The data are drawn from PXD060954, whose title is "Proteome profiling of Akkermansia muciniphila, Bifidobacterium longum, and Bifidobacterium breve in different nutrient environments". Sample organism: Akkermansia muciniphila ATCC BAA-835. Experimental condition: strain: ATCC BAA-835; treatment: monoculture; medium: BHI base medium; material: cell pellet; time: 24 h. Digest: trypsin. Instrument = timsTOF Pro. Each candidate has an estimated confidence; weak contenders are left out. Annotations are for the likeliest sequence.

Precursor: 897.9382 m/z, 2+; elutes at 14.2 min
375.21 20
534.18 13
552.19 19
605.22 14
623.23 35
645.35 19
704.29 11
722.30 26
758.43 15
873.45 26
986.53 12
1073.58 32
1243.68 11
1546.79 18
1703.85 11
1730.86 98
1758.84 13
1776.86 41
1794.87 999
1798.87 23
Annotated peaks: y3 at 375.21, b5-H2O at 534.18, b5 at 552.19, b6-H2O at 605.22, b6 at 623.23, y5 at 645.35, b7-H2O at 704.29, b7 at 722.30, y6 at 758.43, y7 at 873.45, y8 at 986.53, y9 at 1073.58, y11 at 1243.68, y14 at 1546.79, parent at 1794.87
Match: M[+15.9949]TSSEAVSIDLNRPMK
Certainty: 0.99
Theoretical neutral mass: 1793.8652 Da | Cleavages seen: 9 of 15 | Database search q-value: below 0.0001 | Source protein: Fumarate hydratase class I (Amuc_2144, B2UPS4) | Residues: 352-367 | Residues the ladder does not order: M1-T2, S3-E5, N12-R13, P14-K16